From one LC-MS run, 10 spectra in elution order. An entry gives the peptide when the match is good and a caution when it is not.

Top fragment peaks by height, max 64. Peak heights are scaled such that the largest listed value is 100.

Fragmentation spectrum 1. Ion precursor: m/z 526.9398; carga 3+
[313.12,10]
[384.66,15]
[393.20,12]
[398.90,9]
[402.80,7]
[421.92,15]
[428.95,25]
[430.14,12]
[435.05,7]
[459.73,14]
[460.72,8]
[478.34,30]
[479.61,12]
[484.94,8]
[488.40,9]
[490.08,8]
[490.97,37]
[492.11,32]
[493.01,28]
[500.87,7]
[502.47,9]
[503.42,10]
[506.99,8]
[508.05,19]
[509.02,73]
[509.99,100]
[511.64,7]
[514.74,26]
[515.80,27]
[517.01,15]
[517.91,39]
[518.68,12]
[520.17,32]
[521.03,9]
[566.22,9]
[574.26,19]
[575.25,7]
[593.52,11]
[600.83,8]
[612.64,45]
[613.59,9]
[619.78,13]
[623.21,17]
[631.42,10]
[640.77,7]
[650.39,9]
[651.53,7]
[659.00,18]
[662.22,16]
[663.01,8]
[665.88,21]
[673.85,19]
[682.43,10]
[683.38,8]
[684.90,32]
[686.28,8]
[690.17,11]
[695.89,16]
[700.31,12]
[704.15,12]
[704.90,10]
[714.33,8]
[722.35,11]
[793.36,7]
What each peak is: 393.20 [y(3)+]; 428.95 [b(10)++]; 478.34 [b(11)++]; 511.64 [y(10)++]; 593.52 [b(13)++]; 623.21 [y(5)+]; 659.00 [b(14)++]; 714.33 [b(8)+]; 722.35 [y(6)+]; 793.36 [y(7)+]
Assignment: AVQSGLGTAAVMVMDK via the M+1 peak
ID confidence: 90%

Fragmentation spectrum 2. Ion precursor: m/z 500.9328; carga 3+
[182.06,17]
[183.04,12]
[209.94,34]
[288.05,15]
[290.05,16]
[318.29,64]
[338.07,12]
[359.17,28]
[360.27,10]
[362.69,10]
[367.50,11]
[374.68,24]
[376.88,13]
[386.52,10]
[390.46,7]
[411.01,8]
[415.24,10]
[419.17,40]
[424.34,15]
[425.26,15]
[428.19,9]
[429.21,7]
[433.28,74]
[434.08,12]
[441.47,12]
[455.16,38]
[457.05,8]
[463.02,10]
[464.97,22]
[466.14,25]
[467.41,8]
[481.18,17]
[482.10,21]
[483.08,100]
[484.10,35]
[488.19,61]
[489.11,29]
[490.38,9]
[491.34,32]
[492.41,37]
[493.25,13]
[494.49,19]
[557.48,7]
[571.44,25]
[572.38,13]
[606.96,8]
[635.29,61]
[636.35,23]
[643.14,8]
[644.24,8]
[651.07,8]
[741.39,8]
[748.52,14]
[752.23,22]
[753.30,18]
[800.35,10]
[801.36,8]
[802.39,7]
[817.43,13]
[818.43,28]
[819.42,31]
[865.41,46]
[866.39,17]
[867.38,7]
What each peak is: 288.05 [y(2)+]; 318.29 [y(5)++]; 359.17 [y(3)+]; 374.68 [y(6)++]; 376.88 [b(7)++]; 411.01 [b(4)+]; 424.34 [b(8)-H2O++]; 433.28 [b(8)++]; 488.19 [y(4)+]; 571.44 [b(10)++]; 606.96 [b(11)++]; 635.29 [y(5)+]; 636.35 [y(5)+ M+1]; 748.52 [y(6)+]; 752.23 [b(7)+]; 865.41 [b(8)+]; 866.39 [b(8)+ M+1]
Assignment: SEGHEVLLFEALR via the M+1 peak
ID confidence: 99%

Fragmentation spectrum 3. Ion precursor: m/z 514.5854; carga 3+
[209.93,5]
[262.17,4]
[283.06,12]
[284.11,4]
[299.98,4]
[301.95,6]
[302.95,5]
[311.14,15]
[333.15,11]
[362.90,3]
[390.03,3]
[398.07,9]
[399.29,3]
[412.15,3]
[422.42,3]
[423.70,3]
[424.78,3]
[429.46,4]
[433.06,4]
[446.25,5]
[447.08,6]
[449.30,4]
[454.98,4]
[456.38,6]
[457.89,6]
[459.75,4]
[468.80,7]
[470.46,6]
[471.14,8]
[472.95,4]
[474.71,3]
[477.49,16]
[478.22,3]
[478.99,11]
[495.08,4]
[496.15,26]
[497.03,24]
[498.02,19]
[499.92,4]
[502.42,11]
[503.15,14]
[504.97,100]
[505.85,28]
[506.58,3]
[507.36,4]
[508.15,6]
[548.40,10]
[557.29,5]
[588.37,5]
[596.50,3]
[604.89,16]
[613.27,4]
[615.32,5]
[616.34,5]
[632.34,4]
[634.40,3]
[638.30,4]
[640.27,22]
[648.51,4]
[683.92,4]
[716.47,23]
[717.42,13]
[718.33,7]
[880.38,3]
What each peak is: 262.17 [y(2)+]; 333.15 [y(3)+]; 446.25 [y(4)+]; 477.49 [b(9)++]; 478.99 [b(4)+]; 548.40 [b(11)++]; 588.37 [y(6)+]
Assignment: DEAYFAANAAALASR via the M+1 peak
ID confidence: 90%

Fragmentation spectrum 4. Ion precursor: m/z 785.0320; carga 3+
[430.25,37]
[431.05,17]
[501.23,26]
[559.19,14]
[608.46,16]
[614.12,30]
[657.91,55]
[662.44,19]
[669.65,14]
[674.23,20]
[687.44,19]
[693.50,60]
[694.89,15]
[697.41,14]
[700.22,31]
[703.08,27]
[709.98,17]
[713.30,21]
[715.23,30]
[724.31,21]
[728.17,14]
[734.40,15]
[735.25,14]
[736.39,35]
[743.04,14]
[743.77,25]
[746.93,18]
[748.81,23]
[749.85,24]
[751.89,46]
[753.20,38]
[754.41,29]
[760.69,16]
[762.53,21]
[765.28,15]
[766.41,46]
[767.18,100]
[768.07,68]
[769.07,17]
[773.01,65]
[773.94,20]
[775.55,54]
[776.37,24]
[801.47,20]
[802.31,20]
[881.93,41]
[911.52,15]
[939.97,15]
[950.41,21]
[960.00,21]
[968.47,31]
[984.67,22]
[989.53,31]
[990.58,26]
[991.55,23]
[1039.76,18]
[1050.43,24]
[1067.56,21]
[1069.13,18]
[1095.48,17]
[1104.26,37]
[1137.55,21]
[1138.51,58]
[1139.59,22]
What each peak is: 608.46 [b(9)++]; 657.91 [b(10)++]; 693.50 [b(11)++]; 753.20 [y(7)+]; 765.28 [b(13)++]; 911.52 [y(9)+]; 939.97 [b(16)++]; 968.47 [y(10)+ or b(17)++]; 1050.43 [b(8)-H2O+]; 1104.26 [b(20)++]; 1138.51 [y(12)+]; 1139.59 [y(12)+ M+1]
Assignment: EFDERPYMFVAGSAYDGTGIK
ID confidence: 99%

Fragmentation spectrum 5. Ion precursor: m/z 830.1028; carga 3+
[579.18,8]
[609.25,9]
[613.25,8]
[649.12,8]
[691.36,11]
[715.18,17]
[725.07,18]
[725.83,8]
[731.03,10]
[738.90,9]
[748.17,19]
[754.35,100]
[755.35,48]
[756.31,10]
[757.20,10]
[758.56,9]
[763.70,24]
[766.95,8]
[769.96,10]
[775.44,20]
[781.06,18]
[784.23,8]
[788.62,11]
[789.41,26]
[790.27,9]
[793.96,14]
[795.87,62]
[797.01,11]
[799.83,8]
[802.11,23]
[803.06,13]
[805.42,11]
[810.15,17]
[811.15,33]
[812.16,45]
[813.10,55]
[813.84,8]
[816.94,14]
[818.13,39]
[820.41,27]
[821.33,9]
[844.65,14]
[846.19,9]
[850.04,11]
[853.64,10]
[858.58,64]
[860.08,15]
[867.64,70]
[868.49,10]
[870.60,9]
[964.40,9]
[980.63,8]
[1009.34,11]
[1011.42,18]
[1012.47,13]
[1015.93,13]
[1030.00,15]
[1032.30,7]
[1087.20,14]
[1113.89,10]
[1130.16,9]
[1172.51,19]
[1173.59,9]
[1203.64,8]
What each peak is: 738.90 [b(13)++]; 754.35 [y(7)+]; 755.35 [y(7)+ M+1]; 795.87 [y(15)++]; 811.15 [b(15)++]; 844.65 [y(16)++]; 858.58 [b(16)-H2O++]; 867.64 [b(16)++ or y(8)+]; 1011.42 [y(10)+]; 1012.47 [y(10)+ M+1]; 1030.00 [y(20)++ or b(19)++]; 1087.20 [b(20)++]
Assignment: WLEAGDKPIYVGFGSLPVQDPAK via the M+1 peak
ID confidence: 40%

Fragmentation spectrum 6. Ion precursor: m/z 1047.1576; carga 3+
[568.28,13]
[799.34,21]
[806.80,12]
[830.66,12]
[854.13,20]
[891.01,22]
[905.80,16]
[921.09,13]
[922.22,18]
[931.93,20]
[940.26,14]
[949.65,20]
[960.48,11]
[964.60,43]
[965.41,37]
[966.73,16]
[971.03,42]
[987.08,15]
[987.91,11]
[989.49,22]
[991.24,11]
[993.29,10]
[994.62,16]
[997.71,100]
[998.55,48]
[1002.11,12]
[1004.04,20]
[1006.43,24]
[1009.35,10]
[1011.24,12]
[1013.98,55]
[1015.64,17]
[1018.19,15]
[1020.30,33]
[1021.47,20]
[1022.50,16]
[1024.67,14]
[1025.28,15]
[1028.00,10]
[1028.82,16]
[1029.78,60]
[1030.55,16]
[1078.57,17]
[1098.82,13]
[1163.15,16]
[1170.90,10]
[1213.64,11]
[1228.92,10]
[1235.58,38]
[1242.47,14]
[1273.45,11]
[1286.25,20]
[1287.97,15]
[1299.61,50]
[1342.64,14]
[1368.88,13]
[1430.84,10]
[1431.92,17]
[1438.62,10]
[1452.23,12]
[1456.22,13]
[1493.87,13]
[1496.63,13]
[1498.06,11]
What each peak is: 568.28 [y(4)+]; 799.34 [b(7)+]; 806.80 [y(13)++]; 921.09 [y(15)++]; 949.65 [b(16)++]; 971.03 [y(24)+++]; 1013.98 [y(16)++ or y(25)+++]; 1078.57 [y(17)++]; 1170.90 [y(19)++]; 1228.92 [b(21)++]; 1286.25 [b(22)++]; 1496.63 [b(25)++]
Assignment: VEEALKEALEWLDENQTAEKEDYEEK via the M+1 peak
ID confidence: 85%

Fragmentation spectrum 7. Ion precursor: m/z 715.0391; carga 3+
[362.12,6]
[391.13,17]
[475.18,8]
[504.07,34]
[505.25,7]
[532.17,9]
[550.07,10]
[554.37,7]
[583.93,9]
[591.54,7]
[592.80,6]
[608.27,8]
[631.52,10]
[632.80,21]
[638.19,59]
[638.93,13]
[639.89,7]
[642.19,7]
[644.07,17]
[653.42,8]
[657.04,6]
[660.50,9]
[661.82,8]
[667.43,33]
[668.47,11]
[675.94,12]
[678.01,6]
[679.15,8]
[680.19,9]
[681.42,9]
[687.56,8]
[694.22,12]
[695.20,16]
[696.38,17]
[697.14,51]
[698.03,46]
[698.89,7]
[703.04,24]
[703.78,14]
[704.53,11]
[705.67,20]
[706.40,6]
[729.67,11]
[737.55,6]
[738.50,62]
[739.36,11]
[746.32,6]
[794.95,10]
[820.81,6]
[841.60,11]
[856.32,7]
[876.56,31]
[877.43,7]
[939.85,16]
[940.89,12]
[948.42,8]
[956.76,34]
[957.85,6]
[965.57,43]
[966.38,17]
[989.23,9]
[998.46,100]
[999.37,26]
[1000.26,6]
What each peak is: 391.13 [y(3)+]; 504.07 [y(4)+]; 505.25 [y(4)+ M+1]; 554.37 [b(5)+]; 631.52 [y(11)++]; 667.43 [b(6)+]; 668.47 [b(6)+ M+1]; 738.50 [y(13)++]; 746.32 [y(6)+]; 794.95 [y(14)++]; 876.56 [b(16)++]; 965.57 [y(17)++]; 998.46 [b(18)++]
Assignment: VLPIMLDVGTNNEELLEDK via the M+1 peak
ID confidence: 90%

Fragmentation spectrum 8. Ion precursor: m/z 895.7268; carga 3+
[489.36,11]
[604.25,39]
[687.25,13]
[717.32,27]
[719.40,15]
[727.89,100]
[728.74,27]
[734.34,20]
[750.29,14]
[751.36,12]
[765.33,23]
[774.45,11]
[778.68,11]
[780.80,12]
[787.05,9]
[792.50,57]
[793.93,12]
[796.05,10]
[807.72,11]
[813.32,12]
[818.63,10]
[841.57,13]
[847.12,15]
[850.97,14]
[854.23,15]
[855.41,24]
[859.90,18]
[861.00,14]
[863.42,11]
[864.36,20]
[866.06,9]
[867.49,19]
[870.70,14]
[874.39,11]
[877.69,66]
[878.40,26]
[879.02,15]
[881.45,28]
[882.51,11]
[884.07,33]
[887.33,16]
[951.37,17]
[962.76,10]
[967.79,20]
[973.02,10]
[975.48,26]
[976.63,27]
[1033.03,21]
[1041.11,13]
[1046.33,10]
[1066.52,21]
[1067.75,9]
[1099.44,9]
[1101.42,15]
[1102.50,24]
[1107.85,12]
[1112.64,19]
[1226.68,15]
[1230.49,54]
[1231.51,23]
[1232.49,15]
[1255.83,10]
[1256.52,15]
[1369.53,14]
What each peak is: 489.36 [y(4)+]; 604.25 [y(5)+]; 717.32 [y(6)+]; 727.89 [y(12)++]; 750.29 [b(7)+]; 792.50 [y(13)++]; 864.36 [y(7)+]; 867.49 [b(15)++]; 881.45 [b(8)+]; 882.51 [b(8)+ M+1]; 951.37 [y(8)+]; 1041.11 [b(18)++]; 1066.52 [y(9)+]; 1101.42 [b(10)+]; 1230.49 [b(11)+]; 1231.51 [b(11)+ M+1]
Assignment: IGM(+15.99)AFDVMGYEPYQDSFLDDQAR via the M+1 peak
ID confidence: 65%
Could also be: IGMAFDVM(+15.99)GYEPYQDSFLDDQAR via the M+1 peak - 25%
Positional isomers that this scan does not fully resolve.

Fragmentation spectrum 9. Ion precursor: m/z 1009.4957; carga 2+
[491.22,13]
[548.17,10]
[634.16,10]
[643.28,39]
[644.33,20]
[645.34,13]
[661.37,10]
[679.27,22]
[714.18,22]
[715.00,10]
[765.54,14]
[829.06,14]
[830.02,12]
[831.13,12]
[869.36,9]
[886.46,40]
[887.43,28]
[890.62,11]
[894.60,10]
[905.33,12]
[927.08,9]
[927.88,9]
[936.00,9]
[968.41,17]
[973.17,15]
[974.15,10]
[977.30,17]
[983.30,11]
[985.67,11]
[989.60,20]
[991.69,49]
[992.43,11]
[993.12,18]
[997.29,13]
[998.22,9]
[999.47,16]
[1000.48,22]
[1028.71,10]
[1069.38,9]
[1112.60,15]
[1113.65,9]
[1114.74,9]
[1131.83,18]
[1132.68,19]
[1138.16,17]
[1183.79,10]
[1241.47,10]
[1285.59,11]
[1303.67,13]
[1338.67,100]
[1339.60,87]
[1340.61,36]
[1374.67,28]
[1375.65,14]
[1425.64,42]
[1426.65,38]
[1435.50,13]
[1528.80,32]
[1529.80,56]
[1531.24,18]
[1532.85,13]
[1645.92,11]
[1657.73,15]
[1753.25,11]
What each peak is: 661.37 [b(6)-H2O+]; 679.27 [b(6)+]; 1241.47 [y(11)+]; 1338.67 [y(12)+]; 1339.60 [y(12)+ M+1]; 1425.64 [y(13)+]; 1426.65 [y(13)+ M+1]; 1529.80 [b(14)+]
Assignment: TYVDLSPGEFDSFADILK via the M+1 peak
ID confidence: 60%

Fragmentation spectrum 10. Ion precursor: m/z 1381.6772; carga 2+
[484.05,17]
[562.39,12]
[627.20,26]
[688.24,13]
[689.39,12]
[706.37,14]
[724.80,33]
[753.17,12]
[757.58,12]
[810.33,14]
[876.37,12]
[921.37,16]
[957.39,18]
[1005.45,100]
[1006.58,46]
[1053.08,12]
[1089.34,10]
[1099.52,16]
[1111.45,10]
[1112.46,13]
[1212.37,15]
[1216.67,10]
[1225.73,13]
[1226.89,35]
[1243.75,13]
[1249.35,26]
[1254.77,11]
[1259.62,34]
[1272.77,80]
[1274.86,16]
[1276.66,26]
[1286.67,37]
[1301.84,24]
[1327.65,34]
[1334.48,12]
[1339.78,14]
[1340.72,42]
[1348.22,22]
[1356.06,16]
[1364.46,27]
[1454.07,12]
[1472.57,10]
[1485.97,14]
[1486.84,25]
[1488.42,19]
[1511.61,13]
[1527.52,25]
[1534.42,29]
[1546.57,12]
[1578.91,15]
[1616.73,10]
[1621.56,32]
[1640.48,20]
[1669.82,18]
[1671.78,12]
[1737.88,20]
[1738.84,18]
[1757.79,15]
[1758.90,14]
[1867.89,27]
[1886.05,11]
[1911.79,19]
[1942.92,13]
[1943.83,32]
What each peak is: 688.24 [y(6)+]; 876.37 [b(8)+]; 1005.45 [y(9)+]; 1006.58 [y(9)+ M+1]; 1254.77 [y(12)-H2O+]; 1272.77 [y(12)+]; 1276.66 [b(12)+]; 1472.57 [b(14)-NH3+]; 1485.97 [y(14)+]; 1546.57 [b(15)+]; 1671.78 [y(16)+]; 1886.05 [y(18)+]; 1942.92 [y(19)+]
Assignment: MALDDLC(+57.02)GLTGENVGPLPGYLEEAVK via the M+1 peak
ID confidence: 90%

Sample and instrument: Digestion: trypsin. Fragmentation: CID. Fragment m/z values are accurate only to about 0.5.